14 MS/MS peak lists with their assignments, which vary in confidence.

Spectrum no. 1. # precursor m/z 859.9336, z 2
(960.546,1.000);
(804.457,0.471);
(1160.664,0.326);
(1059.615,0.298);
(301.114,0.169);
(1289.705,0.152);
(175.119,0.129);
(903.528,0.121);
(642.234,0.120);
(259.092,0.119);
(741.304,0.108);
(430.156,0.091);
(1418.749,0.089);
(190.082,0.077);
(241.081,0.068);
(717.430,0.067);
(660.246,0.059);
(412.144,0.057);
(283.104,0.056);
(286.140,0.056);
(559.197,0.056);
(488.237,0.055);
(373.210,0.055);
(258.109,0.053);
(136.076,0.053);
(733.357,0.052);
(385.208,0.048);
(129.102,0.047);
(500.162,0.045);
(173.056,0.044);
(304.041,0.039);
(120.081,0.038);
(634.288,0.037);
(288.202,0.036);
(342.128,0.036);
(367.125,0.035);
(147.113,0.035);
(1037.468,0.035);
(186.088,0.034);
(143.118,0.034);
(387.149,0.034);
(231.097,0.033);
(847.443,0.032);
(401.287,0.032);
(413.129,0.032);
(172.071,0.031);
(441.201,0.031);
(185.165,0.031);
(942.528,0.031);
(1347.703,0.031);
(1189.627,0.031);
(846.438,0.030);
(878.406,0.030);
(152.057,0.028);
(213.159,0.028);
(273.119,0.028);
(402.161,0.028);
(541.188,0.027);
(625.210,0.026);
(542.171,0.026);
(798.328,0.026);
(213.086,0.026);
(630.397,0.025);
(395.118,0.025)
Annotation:
b2 173.056
y1 175.119
int. GQ 186.088
int. ET-H2O 213.086
int. ET 231.097
int. EE-H2O 241.081
int. QE 258.109
int. EE 259.092
a3 273.119
b3-H2O 283.104
y2 288.202
b3 301.114
int. QEE 387.149
y3 401.287
a4 402.161
b4-H2O 412.144
b4-NH3 413.129
b4 430.156
b5-H2O 541.188
b5-NH3 542.171
b5 559.197
y5 630.397
b6-H2O 642.234
b6 660.246
y6 717.430
b7-H2O 741.304
b8-H2O 798.328
y7 804.457
y8 903.528
y9-H2O 942.528
y9 960.546
y10 1059.615
y11 1160.664
y12 1289.705
y13 1418.749
Sequence: N(+0.98)GQEETVGVSSTQLIR (95%)
Chemical formula: C70H119N21O29
Neutral mass: 1717.853 Da
Stretches of unproven order: N1-G2, T12-Q13

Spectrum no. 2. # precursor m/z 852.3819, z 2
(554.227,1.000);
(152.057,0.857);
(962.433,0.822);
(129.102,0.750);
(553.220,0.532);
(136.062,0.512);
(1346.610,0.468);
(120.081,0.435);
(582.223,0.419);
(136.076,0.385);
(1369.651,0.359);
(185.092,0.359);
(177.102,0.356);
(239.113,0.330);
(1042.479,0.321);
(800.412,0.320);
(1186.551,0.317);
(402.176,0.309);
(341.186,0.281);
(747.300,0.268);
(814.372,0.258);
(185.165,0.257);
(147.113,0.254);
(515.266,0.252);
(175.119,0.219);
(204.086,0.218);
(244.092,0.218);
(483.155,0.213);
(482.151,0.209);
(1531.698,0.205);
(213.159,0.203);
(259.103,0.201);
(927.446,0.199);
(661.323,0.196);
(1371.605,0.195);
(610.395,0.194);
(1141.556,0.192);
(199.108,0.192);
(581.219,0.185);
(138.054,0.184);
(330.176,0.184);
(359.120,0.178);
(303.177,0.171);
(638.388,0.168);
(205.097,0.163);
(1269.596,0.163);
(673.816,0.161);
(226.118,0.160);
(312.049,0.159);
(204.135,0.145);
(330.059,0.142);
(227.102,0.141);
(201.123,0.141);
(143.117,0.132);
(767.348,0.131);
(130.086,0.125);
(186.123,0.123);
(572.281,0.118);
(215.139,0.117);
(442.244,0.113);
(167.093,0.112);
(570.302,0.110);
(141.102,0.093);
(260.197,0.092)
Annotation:
Imm-F 120.081
y1-H2O 129.102
y1-NH3 130.086
y1 147.113
a2 177.102
y2-H2O 186.123
y2 204.135
b2 205.097
y4 442.244
y5 570.302
y7 814.372
y8 927.446
y9 1042.479
y10 1141.556
y12 1371.605
Sequence: GFQDDVDIEDQTHGK (99%)
Chemical formula: C71H106N20O29
From protein: Rab-like protein 6 (Rabl6, Q5U3K5)
Taxon: Mus musculus
Neutral mass: 1702.749 Da
Peptide ends: one end was not made by the enzyme
Stretches of unproven order: G1-F2, E9-D10, T12-H13

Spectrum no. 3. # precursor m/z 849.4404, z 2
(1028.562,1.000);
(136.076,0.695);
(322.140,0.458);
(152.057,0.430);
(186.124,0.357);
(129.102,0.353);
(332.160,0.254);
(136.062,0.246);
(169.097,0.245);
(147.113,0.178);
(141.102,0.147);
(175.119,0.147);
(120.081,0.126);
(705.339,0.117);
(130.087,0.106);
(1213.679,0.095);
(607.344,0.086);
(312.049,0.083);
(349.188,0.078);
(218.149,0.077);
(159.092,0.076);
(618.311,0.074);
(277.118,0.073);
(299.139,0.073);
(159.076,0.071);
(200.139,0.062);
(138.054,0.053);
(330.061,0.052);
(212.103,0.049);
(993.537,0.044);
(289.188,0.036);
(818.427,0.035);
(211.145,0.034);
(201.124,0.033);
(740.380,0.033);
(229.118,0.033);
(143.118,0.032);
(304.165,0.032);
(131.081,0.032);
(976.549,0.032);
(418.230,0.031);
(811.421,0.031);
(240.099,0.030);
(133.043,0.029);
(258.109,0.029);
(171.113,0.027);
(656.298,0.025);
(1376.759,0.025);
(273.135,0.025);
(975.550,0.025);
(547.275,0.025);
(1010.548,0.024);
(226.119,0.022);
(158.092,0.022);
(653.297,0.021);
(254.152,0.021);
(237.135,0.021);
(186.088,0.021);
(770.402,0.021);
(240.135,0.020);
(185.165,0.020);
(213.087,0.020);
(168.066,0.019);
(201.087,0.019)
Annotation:
y1-H2O 129.102
y1-NH3 130.087
a2 131.081
Imm-Y 136.076
y1 147.113
b2 159.076
y2-H2O 200.139
int. AE 201.087
y2-NH3 201.124
int. PL 211.145
y2 218.149
y3 289.188
b3 322.140
int. YK(+57.02) 349.188
y4 418.230
y5 547.275
y11^2 607.344
y6 618.311
b5-NH3 653.297
y7 705.339
y13^2 770.402
y8 818.427
b8 993.537
y10-H2O 1010.548
y10 1028.562
y11 1213.679
y12 1376.759
Sequence: SAYYK(+57.02)PLLSAEEAAK (90%)
Chemical formula: C77H120N18O25
From protein: Staphylococcal nuclease domain-containing protein 1 (Snd1, Q78PY7)
Taxon: Mus musculus
Neutral mass: 1696.866 Da
Stretches of unproven order: S1-A2, P6-L7

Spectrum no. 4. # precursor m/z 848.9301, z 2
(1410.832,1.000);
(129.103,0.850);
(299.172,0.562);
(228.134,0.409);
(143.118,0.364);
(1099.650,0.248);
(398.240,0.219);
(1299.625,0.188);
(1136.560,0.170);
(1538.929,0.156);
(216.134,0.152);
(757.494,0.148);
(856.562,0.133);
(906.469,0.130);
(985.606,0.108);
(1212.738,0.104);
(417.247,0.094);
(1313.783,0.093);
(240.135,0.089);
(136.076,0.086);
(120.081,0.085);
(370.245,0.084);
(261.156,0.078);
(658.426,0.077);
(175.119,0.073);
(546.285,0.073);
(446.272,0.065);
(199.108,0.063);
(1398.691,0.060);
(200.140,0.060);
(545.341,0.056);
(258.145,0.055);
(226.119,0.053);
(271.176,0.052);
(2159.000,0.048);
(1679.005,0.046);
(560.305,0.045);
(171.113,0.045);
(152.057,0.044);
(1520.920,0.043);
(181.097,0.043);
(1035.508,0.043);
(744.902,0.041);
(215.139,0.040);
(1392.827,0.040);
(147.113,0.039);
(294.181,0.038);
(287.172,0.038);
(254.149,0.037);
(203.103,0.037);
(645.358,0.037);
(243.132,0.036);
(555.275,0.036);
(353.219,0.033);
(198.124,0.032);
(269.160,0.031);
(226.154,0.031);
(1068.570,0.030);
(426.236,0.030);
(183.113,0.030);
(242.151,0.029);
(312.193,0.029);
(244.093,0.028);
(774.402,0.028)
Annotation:
Imm-F 120.081
y1-H2O 129.103
Imm-Y 136.076
y1 147.113
a3 198.124
b3 226.119
y2 294.181
y9 1136.560
y10 1299.625
y11 1398.691
Sequence: GAPAVYSEKVMHMFK at M+2 (65%) / something else (35%)
Neutral mass: 1695.846 Da (M+2 peak)

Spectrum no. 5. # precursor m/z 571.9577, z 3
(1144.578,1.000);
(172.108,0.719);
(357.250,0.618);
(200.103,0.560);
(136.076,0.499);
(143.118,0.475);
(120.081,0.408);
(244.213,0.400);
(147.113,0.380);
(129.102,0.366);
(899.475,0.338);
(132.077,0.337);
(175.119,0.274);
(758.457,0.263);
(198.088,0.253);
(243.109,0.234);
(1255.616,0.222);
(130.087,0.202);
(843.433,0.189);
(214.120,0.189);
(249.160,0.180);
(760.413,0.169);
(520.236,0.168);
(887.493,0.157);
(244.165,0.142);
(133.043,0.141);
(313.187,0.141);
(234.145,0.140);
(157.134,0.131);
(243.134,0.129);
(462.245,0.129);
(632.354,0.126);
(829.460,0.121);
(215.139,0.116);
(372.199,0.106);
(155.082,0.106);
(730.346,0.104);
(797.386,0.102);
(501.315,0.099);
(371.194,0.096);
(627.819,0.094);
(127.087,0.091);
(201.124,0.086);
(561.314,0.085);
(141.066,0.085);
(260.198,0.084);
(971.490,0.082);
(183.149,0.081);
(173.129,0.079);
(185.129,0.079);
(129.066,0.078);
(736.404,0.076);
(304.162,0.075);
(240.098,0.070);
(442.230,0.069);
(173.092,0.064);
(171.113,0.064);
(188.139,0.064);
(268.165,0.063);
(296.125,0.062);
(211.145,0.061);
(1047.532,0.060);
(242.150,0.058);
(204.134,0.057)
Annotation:
b1 129.066
y1-H2O 129.102
y1-NH3 130.087
Imm-C(cam) 133.043
y1 147.113
a2 172.108
b2 200.103
y2 244.165
b3 313.187
int. LEQ 371.194
b4 442.230
y4 501.315
y11-H2O^2 627.819
y7 758.457
y8 887.493
y9 1047.532
y10 1144.578
y11-NH3 1255.616
Sequence: (+57.02)-AALEQPC(+57.02)EGSLTRPK (85%) / something else (15%)
Chemical formula: C71H120N22O25S
From protein: Complexin-2 (Cplx2, P84086)
Taxon: Mus musculus
Neutral mass: 1712.851 Da
Stretches of unproven order: G9-L11, T12-R13

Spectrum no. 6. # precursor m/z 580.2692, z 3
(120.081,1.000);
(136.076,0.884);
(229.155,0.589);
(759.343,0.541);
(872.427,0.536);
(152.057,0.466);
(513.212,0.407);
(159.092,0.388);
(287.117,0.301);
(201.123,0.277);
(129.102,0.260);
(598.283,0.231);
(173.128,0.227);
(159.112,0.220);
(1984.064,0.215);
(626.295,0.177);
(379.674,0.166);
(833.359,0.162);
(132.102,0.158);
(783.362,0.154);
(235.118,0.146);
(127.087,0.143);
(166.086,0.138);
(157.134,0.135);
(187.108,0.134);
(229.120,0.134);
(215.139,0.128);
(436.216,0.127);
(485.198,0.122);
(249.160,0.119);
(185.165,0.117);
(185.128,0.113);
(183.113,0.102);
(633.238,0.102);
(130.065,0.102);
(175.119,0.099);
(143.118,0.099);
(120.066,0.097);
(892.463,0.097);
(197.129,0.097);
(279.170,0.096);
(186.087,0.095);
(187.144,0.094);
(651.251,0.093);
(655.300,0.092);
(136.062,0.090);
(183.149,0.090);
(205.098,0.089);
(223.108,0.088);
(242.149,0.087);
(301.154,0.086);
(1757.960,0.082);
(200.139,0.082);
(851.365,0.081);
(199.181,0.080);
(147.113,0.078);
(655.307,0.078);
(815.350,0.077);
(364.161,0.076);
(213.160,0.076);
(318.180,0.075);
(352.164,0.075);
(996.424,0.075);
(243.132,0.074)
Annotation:
Imm-Y 136.076
Imm-W 159.092
b2 235.118
y2 287.117
int. PEH 364.161
y4 513.212
y5 626.295
b5-H2O 633.238
b5 651.251
b7-H2O 833.359
b7 851.365
b8-H2O 996.424
Sequence: HPWDDISYVLPEHM (90%)
Chemical formula: C80H111N19O23S
From protein: ATP-citrate synthase (Acly, Q91V92)
Taxon: Mus musculus
Neutral mass: 1737.786 Da
Peptide ends: one end was not made by the enzyme
Stretches of unproven order: H1-P2, W3-D5, I6-S7, Y8-V9, P11-E12, H13-M14

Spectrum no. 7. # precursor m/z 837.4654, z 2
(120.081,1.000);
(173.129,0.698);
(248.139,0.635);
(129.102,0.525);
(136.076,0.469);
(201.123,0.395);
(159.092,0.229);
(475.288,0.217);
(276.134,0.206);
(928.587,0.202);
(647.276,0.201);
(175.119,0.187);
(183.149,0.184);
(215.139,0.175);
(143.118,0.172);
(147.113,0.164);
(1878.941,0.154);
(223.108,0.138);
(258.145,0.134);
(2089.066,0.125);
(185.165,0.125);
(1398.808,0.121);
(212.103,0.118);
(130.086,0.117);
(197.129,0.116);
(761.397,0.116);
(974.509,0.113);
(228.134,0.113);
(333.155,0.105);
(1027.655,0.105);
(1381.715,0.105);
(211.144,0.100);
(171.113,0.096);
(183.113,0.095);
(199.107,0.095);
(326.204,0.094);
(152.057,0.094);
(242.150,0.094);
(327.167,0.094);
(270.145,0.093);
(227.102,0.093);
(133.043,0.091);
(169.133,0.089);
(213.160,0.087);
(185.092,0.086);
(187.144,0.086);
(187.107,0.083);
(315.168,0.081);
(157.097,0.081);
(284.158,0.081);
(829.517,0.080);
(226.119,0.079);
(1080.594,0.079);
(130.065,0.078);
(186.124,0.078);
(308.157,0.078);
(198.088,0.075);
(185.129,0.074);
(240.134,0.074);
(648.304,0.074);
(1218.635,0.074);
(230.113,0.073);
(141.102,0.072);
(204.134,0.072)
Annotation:
Imm-F 120.081
y1-H2O 129.102
y1-NH3 130.086
y1 147.113
a2 248.139
y2-NH3 258.145
b2 276.134
b3 333.155
y4 475.288
b6 647.276
y7 829.517
y8 928.587
y9 1027.655
y13 1398.808
Sequence: (+57.02)-AFGENAVVQLISLQK (70%) / something else (30%)
Neutral mass: 1672.916 Da

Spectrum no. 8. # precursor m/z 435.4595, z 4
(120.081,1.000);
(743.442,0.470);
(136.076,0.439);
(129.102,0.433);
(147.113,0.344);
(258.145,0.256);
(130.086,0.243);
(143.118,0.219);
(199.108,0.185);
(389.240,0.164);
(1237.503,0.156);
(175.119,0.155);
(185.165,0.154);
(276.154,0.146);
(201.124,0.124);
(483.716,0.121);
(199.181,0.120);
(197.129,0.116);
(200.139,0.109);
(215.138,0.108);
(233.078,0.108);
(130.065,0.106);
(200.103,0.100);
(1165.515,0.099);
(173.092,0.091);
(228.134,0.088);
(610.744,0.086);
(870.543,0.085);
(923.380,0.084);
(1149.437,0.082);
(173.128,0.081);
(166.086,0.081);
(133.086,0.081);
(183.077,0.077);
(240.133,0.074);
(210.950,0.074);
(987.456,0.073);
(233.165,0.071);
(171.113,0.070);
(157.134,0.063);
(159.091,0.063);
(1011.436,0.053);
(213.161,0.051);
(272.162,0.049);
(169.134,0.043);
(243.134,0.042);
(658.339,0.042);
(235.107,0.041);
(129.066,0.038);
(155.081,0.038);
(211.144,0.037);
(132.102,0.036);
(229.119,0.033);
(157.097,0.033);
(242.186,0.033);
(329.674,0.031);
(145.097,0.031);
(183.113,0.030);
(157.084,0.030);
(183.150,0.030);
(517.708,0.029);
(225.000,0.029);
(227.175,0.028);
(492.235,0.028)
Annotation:
y1-H2O 129.102
y1-NH3 130.086
y1 147.113
b2-NH3 183.077
b2 200.103
y2-H2O 258.145
y2 276.154
y3 389.240
y8^2 492.235
b12 1237.503
Sequence: AQDGSSPLSLQDLIEK + a calcium ion in place of two protons (+37.947 Da) (site open) (40%) / something else (60%)
Neutral mass: 1737.809 Da

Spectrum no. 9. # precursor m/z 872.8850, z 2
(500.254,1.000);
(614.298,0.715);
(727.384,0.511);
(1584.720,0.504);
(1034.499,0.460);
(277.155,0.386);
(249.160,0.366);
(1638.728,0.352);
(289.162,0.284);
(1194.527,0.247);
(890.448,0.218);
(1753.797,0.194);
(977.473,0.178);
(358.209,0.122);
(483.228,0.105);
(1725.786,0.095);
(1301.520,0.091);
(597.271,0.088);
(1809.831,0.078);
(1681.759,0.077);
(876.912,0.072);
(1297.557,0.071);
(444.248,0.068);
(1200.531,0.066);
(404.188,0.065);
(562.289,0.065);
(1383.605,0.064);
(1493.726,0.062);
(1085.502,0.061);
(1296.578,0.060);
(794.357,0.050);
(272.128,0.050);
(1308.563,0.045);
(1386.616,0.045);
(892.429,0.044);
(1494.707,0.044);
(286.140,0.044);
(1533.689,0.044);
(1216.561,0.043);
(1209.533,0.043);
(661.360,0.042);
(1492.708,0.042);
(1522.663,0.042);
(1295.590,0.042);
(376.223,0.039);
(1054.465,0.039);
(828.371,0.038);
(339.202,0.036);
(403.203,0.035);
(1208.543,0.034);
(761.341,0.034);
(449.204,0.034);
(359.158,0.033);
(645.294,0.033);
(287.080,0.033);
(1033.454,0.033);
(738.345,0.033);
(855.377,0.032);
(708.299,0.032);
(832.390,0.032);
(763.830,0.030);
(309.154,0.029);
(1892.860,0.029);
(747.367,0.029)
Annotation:
b3 272.128
b4 359.158
y4 444.248
b14^2 763.830
y7 828.371
b10 1054.465
y10 1085.502
y11 1200.531
b12 1301.520
y12 1386.616
Sequence: AEASWDSAVHSC(+57.02)PQLS (80%) / something else (20%)
Neutral mass: 1743.755 Da

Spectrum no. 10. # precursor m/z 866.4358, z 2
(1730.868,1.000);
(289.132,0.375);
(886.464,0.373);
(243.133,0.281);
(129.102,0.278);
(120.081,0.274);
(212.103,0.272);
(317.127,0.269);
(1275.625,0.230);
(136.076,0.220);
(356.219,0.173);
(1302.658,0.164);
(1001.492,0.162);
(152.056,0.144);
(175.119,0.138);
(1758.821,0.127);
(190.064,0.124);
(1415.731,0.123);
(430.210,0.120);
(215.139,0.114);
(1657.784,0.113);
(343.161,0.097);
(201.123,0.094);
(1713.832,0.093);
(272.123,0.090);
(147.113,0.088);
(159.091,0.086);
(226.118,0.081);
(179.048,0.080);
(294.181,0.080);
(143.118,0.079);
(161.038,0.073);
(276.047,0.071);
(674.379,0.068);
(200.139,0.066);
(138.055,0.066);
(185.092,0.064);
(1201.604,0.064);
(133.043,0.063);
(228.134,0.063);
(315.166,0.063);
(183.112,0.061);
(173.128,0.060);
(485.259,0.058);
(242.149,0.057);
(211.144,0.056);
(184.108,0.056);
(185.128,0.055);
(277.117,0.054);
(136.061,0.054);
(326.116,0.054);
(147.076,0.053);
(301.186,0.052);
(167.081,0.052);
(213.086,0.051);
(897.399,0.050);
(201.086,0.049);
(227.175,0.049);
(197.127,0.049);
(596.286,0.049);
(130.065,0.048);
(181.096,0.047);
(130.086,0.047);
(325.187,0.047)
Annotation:
Imm-C(cam) 133.043
y1 175.119
a1 190.064
a2 289.132
b2 317.127
b3 430.210
y6 674.379
y8 886.464
y9 1001.492
y11 1201.604
y12 1302.658
y13 1415.731
Sequence: (+57.02)-C(+57.02)VLTTVDPDTGIIDR (60%) / something else (40%)
Neutral mass: 1730.857 Da

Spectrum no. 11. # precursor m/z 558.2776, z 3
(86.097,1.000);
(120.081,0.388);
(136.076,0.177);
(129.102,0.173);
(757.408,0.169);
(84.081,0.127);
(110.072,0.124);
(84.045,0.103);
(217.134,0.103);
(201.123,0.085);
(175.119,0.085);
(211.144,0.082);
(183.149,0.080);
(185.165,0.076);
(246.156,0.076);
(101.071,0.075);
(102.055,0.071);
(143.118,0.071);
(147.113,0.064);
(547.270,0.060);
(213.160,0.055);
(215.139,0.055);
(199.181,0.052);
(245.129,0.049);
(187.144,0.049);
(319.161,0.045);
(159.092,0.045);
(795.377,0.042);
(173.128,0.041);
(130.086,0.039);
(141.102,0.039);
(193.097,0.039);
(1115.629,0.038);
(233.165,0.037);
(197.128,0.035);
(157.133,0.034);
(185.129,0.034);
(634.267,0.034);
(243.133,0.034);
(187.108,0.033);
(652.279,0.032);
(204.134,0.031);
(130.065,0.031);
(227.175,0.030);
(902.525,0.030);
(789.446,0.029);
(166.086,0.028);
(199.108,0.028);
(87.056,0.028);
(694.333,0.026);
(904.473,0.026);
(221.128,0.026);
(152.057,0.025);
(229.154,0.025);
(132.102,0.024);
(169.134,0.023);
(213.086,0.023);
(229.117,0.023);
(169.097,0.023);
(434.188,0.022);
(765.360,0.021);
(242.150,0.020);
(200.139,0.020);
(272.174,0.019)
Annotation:
Imm-L/I 86.097
a1 87.056
Imm-H 110.072
Imm-F 120.081
Imm-W 159.092
int. SI-CO 173.128
y1 175.119
int. LT-CO 187.144
int. LT-H2O 197.128
int. IL-CO 199.181
int. SI 201.123
int. LT 215.139
int. IL 227.175
y2 246.156
b8-H2O 634.267
b8 652.279
y5 694.333
b9 765.360
y6 795.377
Sequence: (+57.02)-GHGAGGASILTFWDAR (35%) / something else (65%)
Neutral mass: 1671.811 Da

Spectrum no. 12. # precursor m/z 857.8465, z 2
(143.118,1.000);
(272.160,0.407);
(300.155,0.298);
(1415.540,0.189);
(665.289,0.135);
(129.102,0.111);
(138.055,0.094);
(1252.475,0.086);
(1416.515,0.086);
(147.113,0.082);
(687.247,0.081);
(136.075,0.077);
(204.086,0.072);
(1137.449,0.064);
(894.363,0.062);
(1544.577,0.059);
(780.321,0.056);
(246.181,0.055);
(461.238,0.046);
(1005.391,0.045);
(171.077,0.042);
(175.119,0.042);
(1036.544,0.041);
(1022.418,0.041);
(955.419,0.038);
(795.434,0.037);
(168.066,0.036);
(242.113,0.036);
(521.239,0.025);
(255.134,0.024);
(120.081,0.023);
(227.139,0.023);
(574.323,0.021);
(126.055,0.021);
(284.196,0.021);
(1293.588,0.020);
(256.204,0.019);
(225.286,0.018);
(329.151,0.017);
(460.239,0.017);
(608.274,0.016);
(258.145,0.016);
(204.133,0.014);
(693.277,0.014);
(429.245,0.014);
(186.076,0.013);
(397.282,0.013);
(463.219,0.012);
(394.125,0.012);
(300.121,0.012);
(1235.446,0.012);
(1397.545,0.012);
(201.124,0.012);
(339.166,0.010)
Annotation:
y1-H2O 129.102
Imm-Y 136.075
a1 143.118
y1 147.113
y2 246.181
a2 272.160
b2 300.155
int. YDD 394.125
b3 463.219
y4 521.239
y5 608.274
y6 665.289
b5 693.277
y7 780.321
y8 894.363
y9-NH3 1005.391
y9 1022.418
y10 1137.449
y11-NH3 1235.446
y11 1252.475
y12 1415.540
y13 1544.577
Sequence: (+57.02)-IEYDDQNDGSC(+57.02)DVK (80%) / something else (20%)
Neutral mass: 1713.678 Da

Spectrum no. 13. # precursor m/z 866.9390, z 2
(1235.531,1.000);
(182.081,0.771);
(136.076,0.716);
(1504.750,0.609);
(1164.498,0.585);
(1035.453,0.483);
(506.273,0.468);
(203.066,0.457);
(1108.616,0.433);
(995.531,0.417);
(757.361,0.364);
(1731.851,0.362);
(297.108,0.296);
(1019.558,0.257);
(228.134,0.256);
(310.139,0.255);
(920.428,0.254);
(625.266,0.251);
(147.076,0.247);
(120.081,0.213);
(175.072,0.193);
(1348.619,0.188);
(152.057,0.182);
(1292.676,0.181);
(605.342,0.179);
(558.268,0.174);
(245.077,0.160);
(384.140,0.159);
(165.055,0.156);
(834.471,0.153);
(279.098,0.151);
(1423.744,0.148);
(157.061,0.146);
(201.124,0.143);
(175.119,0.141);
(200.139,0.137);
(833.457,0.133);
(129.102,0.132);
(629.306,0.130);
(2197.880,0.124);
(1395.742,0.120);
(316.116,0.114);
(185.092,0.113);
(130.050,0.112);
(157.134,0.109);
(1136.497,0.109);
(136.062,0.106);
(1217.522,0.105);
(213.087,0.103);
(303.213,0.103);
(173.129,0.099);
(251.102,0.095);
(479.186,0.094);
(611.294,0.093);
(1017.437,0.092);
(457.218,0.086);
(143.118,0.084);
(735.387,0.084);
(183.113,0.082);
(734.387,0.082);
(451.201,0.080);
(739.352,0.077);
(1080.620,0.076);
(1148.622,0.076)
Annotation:
y1-NH3 130.050
Imm-Y 136.076
y1 147.076
y2 310.139
y5 625.266
b9 995.531
a10 1080.620
b10 1108.616
b12 1292.676
a13 1395.742
b13 1423.744
Sequence: VLSRPNAQELPSMYQ (75%) / something else (25%)
Neutral mass: 1731.863 Da

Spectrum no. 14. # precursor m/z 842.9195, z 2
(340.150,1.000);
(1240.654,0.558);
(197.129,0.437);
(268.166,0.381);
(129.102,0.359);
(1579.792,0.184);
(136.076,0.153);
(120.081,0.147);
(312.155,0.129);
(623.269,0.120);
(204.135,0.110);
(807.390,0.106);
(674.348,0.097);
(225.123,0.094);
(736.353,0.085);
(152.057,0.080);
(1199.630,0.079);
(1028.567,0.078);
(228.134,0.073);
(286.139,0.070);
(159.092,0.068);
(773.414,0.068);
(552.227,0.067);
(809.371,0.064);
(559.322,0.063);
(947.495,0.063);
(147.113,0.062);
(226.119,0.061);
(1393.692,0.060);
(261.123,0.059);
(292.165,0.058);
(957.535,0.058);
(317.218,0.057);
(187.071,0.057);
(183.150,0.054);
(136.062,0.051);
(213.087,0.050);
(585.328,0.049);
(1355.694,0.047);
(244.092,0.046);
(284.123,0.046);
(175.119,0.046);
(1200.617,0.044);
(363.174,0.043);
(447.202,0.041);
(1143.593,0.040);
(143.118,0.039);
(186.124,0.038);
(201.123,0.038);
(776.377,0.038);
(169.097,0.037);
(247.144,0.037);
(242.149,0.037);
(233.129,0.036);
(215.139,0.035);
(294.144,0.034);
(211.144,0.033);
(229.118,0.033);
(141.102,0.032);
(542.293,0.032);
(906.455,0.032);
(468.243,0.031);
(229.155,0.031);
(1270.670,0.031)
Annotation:
y1-H2O 129.102
y1 147.113
y2-H2O 186.124
b2 187.071
y2 204.135
b3 286.139
y7 776.377
y11 1199.630
y12 1270.670
Sequence: DAVQ(+0.98)APLNVSLNEEGK (40%) / something else (60%)
Neutral mass: 1683.824 Da

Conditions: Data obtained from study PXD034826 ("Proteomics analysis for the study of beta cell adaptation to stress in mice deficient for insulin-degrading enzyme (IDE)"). organism=Mus musculus. The study asks how deficiency of insulin-degrading enzyme (IDE) affects protein homeostasis and the unfolded protein response in pancreatic beta cells. Islets from three IDE knockout and three wild-type non-obese diabetic (NOD) mice were compared by label-free proteomics, each sample injected three times. The proteins were cleaved with trypsin. Data were collected on timsTOF. Where isotope peaks gave a fragment's charge, it was converted to its singly charged m/z.